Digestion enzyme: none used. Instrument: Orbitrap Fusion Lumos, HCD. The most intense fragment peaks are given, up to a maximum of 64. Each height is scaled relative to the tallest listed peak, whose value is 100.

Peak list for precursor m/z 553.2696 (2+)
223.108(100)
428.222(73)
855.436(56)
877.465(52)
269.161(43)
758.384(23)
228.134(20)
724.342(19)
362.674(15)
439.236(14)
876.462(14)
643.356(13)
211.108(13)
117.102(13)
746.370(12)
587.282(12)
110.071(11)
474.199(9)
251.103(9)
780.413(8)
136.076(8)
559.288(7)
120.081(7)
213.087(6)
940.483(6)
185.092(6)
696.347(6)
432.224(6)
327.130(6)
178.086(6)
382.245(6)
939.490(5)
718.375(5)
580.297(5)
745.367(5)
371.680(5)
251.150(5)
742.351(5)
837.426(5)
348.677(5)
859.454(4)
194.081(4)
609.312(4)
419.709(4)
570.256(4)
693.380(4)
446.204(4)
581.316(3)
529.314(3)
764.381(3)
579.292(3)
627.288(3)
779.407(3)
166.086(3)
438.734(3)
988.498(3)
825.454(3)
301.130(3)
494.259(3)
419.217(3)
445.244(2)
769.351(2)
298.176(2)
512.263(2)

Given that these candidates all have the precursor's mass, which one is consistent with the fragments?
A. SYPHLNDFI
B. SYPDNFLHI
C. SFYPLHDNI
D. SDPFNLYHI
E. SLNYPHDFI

B, peptide SYPDNFLHI.

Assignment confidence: 99%
Ion assignments:
110.071: imm(H)
120.081: imm(F)
136.076: imm(Y)
185.092: PD-CO internal
213.087: PD internal
223.108: a2
251.103: b2
251.150: y2-H2O
269.161: y2
327.130: PDN internal
382.245: y3
419.217: y7-H2O++
419.709: y7-NH3++
428.222: y7++
474.199: PDNF internal
512.263: NFLH internal
529.314: y4
587.282: PDNFL internal
643.356: y5
724.342: PDNFLH internal
758.384: y6
837.426: y7-H2O
855.436: y7